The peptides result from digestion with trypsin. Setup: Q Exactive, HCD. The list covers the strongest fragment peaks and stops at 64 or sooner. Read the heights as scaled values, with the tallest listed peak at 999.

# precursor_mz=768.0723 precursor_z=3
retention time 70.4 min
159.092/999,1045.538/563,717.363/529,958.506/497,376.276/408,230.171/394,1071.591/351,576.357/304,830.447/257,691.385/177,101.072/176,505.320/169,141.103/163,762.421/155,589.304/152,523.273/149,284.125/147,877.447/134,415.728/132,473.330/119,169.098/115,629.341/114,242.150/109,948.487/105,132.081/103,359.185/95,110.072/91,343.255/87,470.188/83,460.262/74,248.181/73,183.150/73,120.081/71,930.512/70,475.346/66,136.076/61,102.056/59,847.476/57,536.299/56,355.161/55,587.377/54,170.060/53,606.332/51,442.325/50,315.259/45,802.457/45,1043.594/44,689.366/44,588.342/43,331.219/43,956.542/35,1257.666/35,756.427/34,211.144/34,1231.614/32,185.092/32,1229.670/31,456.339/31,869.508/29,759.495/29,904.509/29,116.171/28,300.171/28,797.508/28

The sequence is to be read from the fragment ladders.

A neutral mass of 2301.195 Da follows from the precursor at m/z 768.0723 with charge 3+.

Beginning at water plus a proton (19.018), read the y ions from the C-terminus:
y1 376.276: +357.258 = K(+229.16)
y2 505.320: +129.044 = E
y3 576.357: +71.037 = A
y4 691.385: +115.028 = D
y5 762.421: +71.036 = A
y6 877.447: +115.026 = D
y7 948.487: +71.040 = A
y8 1045.538: +97.051 = P
y9 1231.614: +186.076 = W
From: last y ion; to: whole peptide (MH+); difference: 1070.59 = a gap (residues unknown)

b ladder (N-terminus first), start = proton (1.007):
b1 331.219: +330.212 = T with the terminal +229.16
b2 460.262: +129.043 = E
b3 589.304: +129.042 = E
b4 717.363: +128.059 = Q
b5 830.447: +113.084 = L/I
b6 958.506: +128.059 = Q
b7 1071.591: +113.085 = L/I
b8 1257.666: +186.075 = W

The peptide in the match is [+229.1629]-TEEQLQLWPADADAEK[+229.1629], at 2301.189 Da by calculation. The steps do not tell L from I, so the letters chosen there are not shown by the ladders.

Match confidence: very strong
Fragment assignments: 159.09 [immonium W] | 1045.54 [y8] | 717.36 [b4] | 958.51 [b6] | 376.28 [y1] | 230.17 [cleaved tag] | 1071.59 [b7] | 576.36 [y3] | 830.45 [b5] | 691.39 [y4] | 101.07 [immonium Q] | 505.32 [y2] | 141.10 [internal PA-CO] | 762.42 [y5] | 589.30 [b3] | 523.27 [y8++] | 284.13 [internal PAD] | 877.45 [y6] | 169.10 [internal PA] | 242.15 [internal QL] | 948.49 [y7] | 470.19 [internal PADAD] | 460.26 [b2] | 930.51 [a6] | 102.06 [immonium E] | 355.16 [internal PADA] | 802.46 [a5] | 1043.59 [a7] | 689.37 [a4] | 331.22 [b1] | 1257.67 [b8] | 1231.61 [y9] | 1229.67 [a8] | 300.17 [internal LW]